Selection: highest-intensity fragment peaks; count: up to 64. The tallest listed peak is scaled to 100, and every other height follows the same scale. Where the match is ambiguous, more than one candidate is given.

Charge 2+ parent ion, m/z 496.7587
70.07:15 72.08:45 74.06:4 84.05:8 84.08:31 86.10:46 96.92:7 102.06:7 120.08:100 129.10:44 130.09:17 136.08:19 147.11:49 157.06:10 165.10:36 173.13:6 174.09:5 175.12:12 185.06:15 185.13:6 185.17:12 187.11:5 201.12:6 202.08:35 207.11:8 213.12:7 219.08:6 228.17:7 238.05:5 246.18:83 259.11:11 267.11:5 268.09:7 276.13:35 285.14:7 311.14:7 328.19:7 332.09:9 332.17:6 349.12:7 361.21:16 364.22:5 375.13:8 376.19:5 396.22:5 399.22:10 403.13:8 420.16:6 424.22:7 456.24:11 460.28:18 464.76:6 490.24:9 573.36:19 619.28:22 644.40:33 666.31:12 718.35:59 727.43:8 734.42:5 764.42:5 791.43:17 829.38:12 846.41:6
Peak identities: y1 147.11, y2 246.18, y3 361.21, y4 460.28, y5 573.36, y6 644.40, y7 791.43, y7 2+ 396.22, b2 202.08, b3 349.12, b4 420.16, b8 846.41, y1-H2O 129.10, y1-NH3 130.09, y2-H2O 228.17, y7-CH4SO 727.43, y7-CH4SO 2+ 364.22, b2-NH3 185.06, b3-NH3 332.09, b4-NH3 403.13, b8-NH3 829.38, a2 174.09, p-CH4SO 2+ 464.76, int. AI 185.13, int. M(ox)A 219.08, int. IVD 328.19, int. M(ox)AI 332.17, int. AIVD 399.22, immonium V 72.08, immonium K-NH3 84.08, immonium L/I 86.10
Candidate: SNM(ox)AIVDVK
Confidence: 0.99
Could also be: none found
Formula: C41H73N11O15S; Precursor mass error: +2.0 ppm; Explained intensity: 55%; Neutral mass: 991.503 Da; Cleavage: one end was not made by the enzyme

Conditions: The material is from Homo sapiens. Experimental condition: material: pulmonary fibroblasts; fraction: gel band 3; extract: silver-stained gel band, in-gel tryptic digest. Digestion protease: trypsin. For these measurements the instrument was Orbitrap Eclipse and fragmentation was done by HCD.